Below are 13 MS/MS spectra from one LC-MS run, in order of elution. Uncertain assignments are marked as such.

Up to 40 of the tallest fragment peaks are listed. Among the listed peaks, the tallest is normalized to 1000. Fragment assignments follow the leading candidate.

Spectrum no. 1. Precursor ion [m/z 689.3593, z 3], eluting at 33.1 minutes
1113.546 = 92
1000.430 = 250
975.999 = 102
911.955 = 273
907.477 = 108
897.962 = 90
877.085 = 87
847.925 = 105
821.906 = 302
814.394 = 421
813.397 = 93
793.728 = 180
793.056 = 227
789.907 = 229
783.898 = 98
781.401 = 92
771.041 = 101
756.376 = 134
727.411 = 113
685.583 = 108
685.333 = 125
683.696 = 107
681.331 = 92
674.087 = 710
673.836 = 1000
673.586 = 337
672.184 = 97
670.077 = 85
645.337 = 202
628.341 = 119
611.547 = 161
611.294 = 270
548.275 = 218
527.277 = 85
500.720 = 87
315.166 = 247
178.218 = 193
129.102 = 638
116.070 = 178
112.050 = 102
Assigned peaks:
116.070: y1
907.477: y9
628.341: b8
727.411: b9
783.898: b17++
847.925: b18++
911.955: b20++
975.999: b21++
611.294: y12-NH3++
Candidates:
1) KSGAAAAAVTTETAQHAQGAKP - 90%
Protein: Ferrochelatase, mitochondrial (FECH, P22830); Residues: 37-58

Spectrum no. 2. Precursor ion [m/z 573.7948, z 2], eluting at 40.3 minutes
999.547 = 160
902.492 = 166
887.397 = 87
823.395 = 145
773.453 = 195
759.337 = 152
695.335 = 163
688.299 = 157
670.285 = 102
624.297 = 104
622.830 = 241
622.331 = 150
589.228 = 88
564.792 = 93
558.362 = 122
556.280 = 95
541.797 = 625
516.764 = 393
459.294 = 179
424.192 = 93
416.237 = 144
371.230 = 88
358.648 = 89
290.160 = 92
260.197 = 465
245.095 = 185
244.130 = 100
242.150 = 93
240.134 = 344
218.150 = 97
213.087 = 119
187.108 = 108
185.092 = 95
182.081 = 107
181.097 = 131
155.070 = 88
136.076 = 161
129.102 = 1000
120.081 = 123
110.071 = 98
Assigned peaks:
260.197: y2
459.294: y4
558.362: y5
773.453: y7
902.492: y8
999.547: y9
245.095: b2
589.228: b5
688.299: b6
759.337: b7
887.397: b8
371.230: y3-NH3
181.097: b2-CH4SO
624.297: b6-CH4SO
670.285: b6-H2O
695.335: b7-CH4SO
823.395: b8-CH4SO
541.797: precursor-CH4SO++
564.792: precursor-H2O++
Candidates:
1) M(ox)PENTVAQKL - 99%
Protein: Myosin-10 (MYH10, P35580); Residues: 372-381

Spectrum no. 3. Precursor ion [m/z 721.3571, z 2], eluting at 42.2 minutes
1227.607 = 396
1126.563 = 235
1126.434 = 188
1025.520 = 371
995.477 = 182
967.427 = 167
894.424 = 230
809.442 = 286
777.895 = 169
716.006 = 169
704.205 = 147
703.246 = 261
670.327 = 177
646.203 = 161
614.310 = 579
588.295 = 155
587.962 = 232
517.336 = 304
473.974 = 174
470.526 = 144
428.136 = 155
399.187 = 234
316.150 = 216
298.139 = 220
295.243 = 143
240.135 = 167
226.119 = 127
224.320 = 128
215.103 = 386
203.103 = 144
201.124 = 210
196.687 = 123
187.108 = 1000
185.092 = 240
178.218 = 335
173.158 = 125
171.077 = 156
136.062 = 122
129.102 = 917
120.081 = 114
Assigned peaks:
517.336: y4
809.442: y6
1025.520: y8
1126.563: y9
1227.607: y10
614.310: y10++
215.103: b2
316.150: b3
298.139: b3-H2O
399.187: b4-H2O
187.108: a2
185.092: internal TT-H2O
201.124: internal VT
203.103: internal TT
Candidates:
1) DVTTSEYEKEKL - 90%
Protein: 60 kDa heat shock protein, mitochondrial (HSPD1, P10809); Residues: 379-390

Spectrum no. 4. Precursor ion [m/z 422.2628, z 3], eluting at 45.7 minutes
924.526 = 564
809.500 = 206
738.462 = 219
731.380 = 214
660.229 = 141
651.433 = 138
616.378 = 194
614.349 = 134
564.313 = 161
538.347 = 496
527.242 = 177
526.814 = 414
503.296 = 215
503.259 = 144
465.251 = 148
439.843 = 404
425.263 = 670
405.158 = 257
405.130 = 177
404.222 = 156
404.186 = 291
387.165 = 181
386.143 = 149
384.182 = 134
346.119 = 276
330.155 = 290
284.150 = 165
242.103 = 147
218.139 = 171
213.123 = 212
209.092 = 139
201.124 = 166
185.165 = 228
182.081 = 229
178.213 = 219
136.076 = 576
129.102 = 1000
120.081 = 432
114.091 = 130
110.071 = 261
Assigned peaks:
425.263: y3
538.347: y4
651.433: y5
738.462: y6
809.500: y7
924.526: y8
526.814: y9++
614.349: b6
114.091: y1-H2O
185.165: a2
110.071: immonium H
Candidates:
1) IVKDASIIHRL - 99%
Protein: DENN domain-containing protein 3 (DENND3, A2RUS2); Residues: 662-672

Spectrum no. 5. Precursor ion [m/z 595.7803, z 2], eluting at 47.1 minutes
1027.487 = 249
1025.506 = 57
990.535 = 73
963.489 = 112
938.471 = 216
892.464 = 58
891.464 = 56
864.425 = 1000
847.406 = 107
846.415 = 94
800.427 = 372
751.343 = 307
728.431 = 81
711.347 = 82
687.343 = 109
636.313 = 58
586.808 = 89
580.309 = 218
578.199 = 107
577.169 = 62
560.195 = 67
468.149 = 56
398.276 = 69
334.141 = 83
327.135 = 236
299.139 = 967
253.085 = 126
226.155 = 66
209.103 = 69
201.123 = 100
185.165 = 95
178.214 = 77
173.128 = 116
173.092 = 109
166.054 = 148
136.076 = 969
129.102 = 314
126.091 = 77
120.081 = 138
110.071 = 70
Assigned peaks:
166.054: y1
253.085: y2
636.313: y5
751.343: y6
864.425: y7
1027.487: y8
327.135: b2
711.347: b5
938.471: b7
1025.506: b8
687.343: y6-CH4SO
800.427: y7-CH4SO
846.415: y7-H2O
847.406: y7-NH3
963.489: y8-CH4SO
299.139: a2
136.076: immonium Y
Candidates:
1) YYIDRINSM(ox) - 99%
Protein: Disheveled-associated activator of morphogenesis 2 (DAAM2, Q86T65); Residues: 101-109

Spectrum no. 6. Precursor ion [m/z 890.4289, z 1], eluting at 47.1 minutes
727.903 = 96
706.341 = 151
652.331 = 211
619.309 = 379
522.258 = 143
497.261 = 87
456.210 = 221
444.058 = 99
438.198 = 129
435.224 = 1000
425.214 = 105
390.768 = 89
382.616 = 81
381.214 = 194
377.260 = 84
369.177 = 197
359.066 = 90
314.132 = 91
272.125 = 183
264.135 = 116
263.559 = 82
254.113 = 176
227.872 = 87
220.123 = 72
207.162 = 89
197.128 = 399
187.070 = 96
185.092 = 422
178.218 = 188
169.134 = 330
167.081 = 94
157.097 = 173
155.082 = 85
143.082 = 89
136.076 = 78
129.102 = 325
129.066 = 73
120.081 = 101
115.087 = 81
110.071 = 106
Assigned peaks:
435.224: y4
522.258: y5
619.309: y6
706.341: y7
185.092: b2
272.125: b3
369.177: b4
456.210: b5
652.331: b7
438.198: b5-H2O
157.097: a2
169.134: internal PV-CO
197.128: internal PV
381.214: internal PSPV
136.076: immonium Y
Candidates:
1) SPSPSPVGY - 99%
Protein: Transcription elongation factor SPT5 (SUPT5H, O00267); Residues: 942-950

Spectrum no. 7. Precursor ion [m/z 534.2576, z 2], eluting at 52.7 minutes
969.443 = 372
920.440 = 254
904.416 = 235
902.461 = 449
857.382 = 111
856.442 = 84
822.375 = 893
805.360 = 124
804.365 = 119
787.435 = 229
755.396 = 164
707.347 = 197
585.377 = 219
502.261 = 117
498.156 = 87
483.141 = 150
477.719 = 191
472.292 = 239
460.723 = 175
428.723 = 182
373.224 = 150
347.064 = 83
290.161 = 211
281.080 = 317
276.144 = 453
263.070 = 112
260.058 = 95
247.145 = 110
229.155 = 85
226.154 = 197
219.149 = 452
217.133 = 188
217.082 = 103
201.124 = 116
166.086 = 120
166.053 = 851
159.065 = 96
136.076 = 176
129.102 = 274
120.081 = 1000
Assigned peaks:
166.053: y1
281.080: y2
483.141: y4
920.440: y8
460.723: y8++
373.224: b3
472.292: b4
585.377: b5
787.435: b7
902.461: b8
217.082: y2-CH4SO
263.070: y2-H2O
856.442: y8-CH4SO
428.723: y8-CH4SO++
217.133: a2
502.261: precursor-CH4SO++
201.124: internal LS
226.154: internal PK
120.081: immonium F
Candidates:
1) FPKVLSDDM(ox) - 99%
Protein: Interleukin-32 (IL32, P24001); Residues: 3-11

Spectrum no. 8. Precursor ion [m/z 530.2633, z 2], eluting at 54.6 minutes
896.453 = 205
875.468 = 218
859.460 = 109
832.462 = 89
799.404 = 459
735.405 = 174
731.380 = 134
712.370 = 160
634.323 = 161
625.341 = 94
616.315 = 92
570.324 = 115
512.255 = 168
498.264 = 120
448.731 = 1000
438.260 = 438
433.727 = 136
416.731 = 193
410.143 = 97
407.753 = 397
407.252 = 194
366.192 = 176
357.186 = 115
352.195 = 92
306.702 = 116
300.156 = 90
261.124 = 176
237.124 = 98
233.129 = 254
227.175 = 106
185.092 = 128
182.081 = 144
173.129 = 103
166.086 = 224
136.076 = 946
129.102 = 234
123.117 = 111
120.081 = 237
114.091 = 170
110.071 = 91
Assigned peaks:
166.086: y1
237.124: y2
512.255: y4
625.341: y5
712.370: y6
799.404: y7
896.453: y8
448.731: y8++
261.124: b2
735.405: y7-CH4SO
832.462: y8-CH4SO
416.731: y8-CH4SO++
233.129: a2
498.264: precursor-CH4SO++
185.092: internal PS
120.081: immonium F
136.076: immonium Y
Candidates:
1) YPSSLM(ox)KAF - 99%
Protein: Protein NYNRIN (NYNRIN, Q9P2P1); Residues: 1876-1884

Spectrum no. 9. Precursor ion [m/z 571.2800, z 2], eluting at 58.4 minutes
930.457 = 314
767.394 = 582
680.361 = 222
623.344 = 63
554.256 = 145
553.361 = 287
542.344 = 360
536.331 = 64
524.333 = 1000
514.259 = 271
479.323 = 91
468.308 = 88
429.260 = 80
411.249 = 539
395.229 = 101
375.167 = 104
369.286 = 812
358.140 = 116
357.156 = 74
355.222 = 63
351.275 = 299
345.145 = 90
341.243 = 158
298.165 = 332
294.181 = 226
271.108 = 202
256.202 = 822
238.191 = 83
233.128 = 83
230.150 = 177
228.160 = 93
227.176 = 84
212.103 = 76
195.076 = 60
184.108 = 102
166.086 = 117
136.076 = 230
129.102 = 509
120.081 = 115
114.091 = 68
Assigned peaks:
166.086: y1
294.181: y2
395.229: y3
623.344: y5
680.361: y6
767.394: y7
930.457: y8
514.259: y9++
212.103: b2
375.167: b3
195.076: b2-NH3
357.156: b3-H2O
358.140: b3-NH3
184.108: a2
120.081: immonium F
136.076: immonium Y
Candidates:
1) NPYSGDLTKF - 99%
Protein: Ubiquitin-associated protein 2-like (UBAP2L, Q14157); Residues: 856-865

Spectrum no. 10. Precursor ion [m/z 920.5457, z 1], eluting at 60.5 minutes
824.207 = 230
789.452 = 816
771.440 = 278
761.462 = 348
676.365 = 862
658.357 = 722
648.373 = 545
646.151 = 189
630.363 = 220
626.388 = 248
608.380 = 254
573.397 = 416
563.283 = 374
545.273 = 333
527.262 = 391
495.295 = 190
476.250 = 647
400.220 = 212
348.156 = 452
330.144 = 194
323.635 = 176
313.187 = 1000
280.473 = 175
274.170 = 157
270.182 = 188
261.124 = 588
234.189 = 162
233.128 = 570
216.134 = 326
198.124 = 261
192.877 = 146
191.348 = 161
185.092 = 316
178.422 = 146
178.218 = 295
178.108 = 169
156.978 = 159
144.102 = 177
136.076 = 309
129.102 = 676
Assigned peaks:
573.397: y5
261.124: b2
348.156: b3
476.250: b4
563.283: b5
676.365: b6
789.452: b7
545.273: b5-H2O
658.357: b6-H2O
771.440: b7-H2O
233.128: a2
648.373: a6
185.092: internal PS
198.124: internal SK-H2O
216.134: internal SK
313.187: internal PSK
400.220: internal PSKS
626.388: internal PSKSII
136.076: immonium Y
Candidates:
1) YPSKSIIL - 50%
2) YPSKSILL - 50%

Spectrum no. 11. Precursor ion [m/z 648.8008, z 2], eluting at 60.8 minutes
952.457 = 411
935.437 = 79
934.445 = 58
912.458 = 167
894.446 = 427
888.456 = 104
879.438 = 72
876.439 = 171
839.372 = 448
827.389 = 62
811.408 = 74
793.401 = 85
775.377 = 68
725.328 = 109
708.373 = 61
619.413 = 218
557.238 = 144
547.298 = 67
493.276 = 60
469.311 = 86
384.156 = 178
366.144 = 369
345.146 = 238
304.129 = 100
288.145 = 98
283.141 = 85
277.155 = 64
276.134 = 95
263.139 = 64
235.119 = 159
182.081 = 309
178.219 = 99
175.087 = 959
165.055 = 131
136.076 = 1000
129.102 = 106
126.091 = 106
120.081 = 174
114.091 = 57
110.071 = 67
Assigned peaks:
182.081: y1
345.146: y2
827.389: y7
557.238: b5
725.328: b7
839.372: b8
952.457: b9
775.377: b8-CH4SO
888.456: b9-CH4SO
934.445: b9-H2O
935.437: b9-NH3
283.141: internal PAN
136.076: immonium Y
Candidates:
1) M(ox)PPQSPANIYY - 99%

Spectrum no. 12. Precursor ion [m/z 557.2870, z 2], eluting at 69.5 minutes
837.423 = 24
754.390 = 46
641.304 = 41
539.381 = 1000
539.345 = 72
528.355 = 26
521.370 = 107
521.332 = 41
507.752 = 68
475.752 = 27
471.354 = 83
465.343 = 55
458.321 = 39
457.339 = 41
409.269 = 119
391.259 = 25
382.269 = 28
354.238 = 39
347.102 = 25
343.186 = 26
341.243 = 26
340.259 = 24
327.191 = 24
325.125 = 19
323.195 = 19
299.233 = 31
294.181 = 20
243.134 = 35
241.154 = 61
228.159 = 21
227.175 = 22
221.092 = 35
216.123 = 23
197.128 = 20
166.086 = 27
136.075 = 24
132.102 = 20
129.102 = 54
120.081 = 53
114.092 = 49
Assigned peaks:
166.086: y1
294.181: y2
507.752: y8++
197.128: b2
475.752: y8-CH4SO++
120.081: immonium F
Candidates:
1) VPFM(ox)ISEKF - 90%
Protein: Multivesicular body subunit 12B (MVB12B, Q9H7P6); Residues: 257-265

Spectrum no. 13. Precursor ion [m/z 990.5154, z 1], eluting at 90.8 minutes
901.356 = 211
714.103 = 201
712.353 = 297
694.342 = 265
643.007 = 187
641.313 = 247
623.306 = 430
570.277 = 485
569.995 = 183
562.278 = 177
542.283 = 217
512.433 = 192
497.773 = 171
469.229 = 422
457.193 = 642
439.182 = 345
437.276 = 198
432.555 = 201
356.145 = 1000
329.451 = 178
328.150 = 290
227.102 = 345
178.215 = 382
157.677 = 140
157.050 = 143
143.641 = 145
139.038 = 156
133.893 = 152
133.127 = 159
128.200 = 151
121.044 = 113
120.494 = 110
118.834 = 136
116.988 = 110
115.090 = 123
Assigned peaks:
328.150: b3
457.193: b4
570.277: b5
641.313: b6
712.353: b7
439.182: b4-H2O
623.306: b6-H2O
694.342: b7-H2O
542.283: a5
356.145: internal PEE
469.229: internal PEEL
Candidates:
1) TPEELAALF - 99%
Protein: RNA-binding protein 14 (RBM14, Q96PK6); Residues: 14-22

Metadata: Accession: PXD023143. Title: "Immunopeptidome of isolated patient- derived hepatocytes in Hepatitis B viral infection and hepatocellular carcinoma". Species of origin: Homo sapiens. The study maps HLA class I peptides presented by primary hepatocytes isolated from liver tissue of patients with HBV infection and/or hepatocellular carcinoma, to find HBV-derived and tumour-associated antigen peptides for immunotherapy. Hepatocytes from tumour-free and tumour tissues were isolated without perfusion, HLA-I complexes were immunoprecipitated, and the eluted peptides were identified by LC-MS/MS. Sample details: extract: HLA-I bound peptides (immunoprecipitation). Take into account that no protease digestion was applied to these peptides. How were the spectra acquired? On Orbitrap Fusion Lumos, using HCD.